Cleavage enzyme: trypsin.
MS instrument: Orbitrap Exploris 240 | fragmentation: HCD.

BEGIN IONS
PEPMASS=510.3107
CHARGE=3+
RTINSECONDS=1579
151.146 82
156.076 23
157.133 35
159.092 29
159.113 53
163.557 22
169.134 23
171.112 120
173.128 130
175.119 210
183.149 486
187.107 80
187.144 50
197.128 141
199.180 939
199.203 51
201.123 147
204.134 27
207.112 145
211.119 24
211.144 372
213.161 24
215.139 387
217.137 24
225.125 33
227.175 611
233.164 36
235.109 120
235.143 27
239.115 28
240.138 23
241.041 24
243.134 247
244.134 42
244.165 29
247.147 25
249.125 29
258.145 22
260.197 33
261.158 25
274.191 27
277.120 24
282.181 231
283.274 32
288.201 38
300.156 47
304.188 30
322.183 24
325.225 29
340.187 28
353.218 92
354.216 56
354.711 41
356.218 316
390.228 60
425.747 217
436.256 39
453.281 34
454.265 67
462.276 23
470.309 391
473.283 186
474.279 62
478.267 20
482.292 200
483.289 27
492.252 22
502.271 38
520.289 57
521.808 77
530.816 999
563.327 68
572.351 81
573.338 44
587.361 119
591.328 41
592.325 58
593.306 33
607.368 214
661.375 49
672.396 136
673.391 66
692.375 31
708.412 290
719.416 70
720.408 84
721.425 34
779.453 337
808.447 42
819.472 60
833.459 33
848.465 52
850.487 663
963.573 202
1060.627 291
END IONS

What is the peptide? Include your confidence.
LLEIPLAATHPVVR
Estimated confidence: 0.99

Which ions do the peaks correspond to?
530.816: y10^2, 199.180: a2, 850.487: y8, 227.175: b2, 183.149: internal-IP-CO, 470.309: y4, 215.139: internal-LE-CO, 211.144: internal-IP, 779.453: y7, 356.218: b3, 1060.627: y10, 708.412: y6, 243.134: internal-LE, 282.181: internal-PLA, 425.747: y8^2, 607.368: y5, 175.119: y1, 963.573: y9, 482.292: y9^2, 473.283: y9-H2O^2, 197.128: internal-PV, 587.361: y11^2, 353.218: internal-PLAA, 521.808: y10-H2O^2, 454.265: internal-PLAAT, 390.228: y7^2, 244.134: internal-LE iso1, 354.711: y6^2, 591.328: internal-PLAATH, 453.281: y4-NH3, 225.125: internal-LE-H2O, 833.459: y8-NH3, 304.188: y5^2, 340.187: internal-EIP, 239.115: internal-TH, 274.191: y2, 211.119: internal-TH-CO, 169.134: internal-PV-CO